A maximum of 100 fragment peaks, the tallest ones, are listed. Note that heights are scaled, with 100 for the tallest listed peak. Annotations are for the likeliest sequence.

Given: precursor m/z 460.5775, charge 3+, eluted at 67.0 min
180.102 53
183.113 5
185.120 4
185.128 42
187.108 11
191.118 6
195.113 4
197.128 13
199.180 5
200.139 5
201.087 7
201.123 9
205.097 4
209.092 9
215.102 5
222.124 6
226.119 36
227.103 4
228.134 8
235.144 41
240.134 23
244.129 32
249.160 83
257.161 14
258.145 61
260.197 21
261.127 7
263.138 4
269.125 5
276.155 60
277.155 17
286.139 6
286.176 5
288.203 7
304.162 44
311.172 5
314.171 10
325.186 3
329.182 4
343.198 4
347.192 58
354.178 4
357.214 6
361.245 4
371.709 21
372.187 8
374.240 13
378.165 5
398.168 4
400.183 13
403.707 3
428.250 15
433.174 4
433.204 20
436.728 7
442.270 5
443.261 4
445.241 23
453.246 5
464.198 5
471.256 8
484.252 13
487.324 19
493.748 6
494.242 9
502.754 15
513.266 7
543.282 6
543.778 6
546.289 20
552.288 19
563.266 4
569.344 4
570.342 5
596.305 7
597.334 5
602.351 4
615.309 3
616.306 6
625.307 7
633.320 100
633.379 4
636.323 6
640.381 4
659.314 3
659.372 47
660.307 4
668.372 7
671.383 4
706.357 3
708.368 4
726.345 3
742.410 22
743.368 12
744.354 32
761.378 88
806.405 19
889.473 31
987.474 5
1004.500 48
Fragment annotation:
  304.162 y2
  433.204 y3
  546.289 y4
  633.320 y5
  761.378 y6
  889.473 y7
  445.241 y7^2+
  1004.500 y8
  502.754 y8^2+
  552.288 y9^2+
  277.155 b2
  615.309 y5-18
  743.368 y6-18
  744.354 y6-17
  372.187 y6-18^2+
  436.728 y7-17^2+
  987.474 y8-17
  493.748 y8-18^2+
  494.242 y8-17^2+
  543.282 y9-18^2+
  543.778 y9-17^2+
  625.307 y10-17^2+
  249.160 a2
  311.172 int(QSL-18)
  329.182 int(QSL)
  343.198 int(VDK)
  378.165 int(YVD)
  471.256 int(VDKQ)
Interpretation: LYVDKQSLEER (confidence 0.99)
Mods: none | Calculated monoisotopic mass: 1378.7092 Da | Precursor mass error: +1.0 ppm | Backbone bonds with an ion: 8 of 10 | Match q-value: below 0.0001 | Precursor neutral mass: 1378.711 Da | Residues whose order the peaks leave open: L1-Y2, E10-R11

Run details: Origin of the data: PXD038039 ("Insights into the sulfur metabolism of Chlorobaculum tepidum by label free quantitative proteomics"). The biological source of the sample is Chlorobaculum tepidum TLS. Sample conditions: material: whole cell lysate; time: 40 hours post incubation. Cleavage enzyme: trypsin. Fragmentation: HCD.